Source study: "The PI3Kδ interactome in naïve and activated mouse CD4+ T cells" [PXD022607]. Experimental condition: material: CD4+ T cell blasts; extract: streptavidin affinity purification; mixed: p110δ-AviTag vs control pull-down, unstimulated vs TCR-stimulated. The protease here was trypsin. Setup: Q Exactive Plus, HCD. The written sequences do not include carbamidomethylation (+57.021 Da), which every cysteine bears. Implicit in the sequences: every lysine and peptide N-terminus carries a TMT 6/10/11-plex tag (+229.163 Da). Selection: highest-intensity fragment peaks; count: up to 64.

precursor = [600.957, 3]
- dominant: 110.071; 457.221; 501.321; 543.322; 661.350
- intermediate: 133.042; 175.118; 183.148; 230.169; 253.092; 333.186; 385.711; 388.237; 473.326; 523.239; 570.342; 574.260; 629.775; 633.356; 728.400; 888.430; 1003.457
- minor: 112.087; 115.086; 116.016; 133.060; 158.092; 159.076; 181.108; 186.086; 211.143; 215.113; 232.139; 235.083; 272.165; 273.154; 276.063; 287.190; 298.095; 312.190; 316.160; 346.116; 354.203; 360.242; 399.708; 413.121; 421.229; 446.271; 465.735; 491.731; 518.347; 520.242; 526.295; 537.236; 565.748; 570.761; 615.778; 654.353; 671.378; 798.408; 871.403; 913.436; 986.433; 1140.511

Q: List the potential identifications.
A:
- GTLCHDCGQPITGR (0.99)

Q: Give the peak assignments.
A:
| m/z | ion |
|---|---|
| 110.071 | imm. H |
| 112.087 | imm. R-NH3 |
| 133.042 | imm. C(cam) |
| 158.092 | y1-NH3 |
| 159.076 | int(TG) |
| 175.118 | y1 |
| 183.148 | int(PI-CO) |
| 186.086 | int(GQ) |
| 211.143 | int(PI) |
| 215.113 | y2-NH3 |
| 230.169 | tag ion |
| 232.139 | y2 |
| 253.092 | int(HD) |
| 272.165 | y5 2+ |
| 276.063 | int(DC) |
| 287.190 | b1 |
| 298.095 | int(CH) |
| 312.190 | int(PIT) |
| 316.160 | y3-NH3 |
| 333.186 | y3 |
| 346.116 | int(CGQ) |
| 360.242 | a2 |
| 388.237 | b2 |
| 399.708 | b5 2+ |
| 413.121 | int(CHD) |
| 446.271 | y4 |
| 457.221 | b6 2+ |
| 473.326 | a3 |
| 501.321 | b3 |
| 526.295 | y5-NH3 |
| 537.236 | b7 2+ |
| 543.322 | y5 |
| 565.748 | b8 2+ |
| 570.761 | y10 2+ |
| 629.775 | b9 2+ |
| 633.356 | a4 |
| 654.353 | y6-NH3 |
| 661.350 | b4 |
| 671.378 | y6 |
| 728.400 | y7 |
| 798.408 | b5 |
| 871.403 | y8-NH3 |
| 888.430 | y8 |
| 913.436 | b6 |
| 986.433 | y9-NH3 |
| 1003.457 | y9 |
| 1140.511 | y10 |

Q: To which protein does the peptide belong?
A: Leupaxin (Lpxn, Q99N69), residues 326 to 339.

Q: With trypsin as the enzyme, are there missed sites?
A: No site was missed.

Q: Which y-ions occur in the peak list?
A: y1, y2, y3, y4, y5, y6, y7, y8, y9 and y10.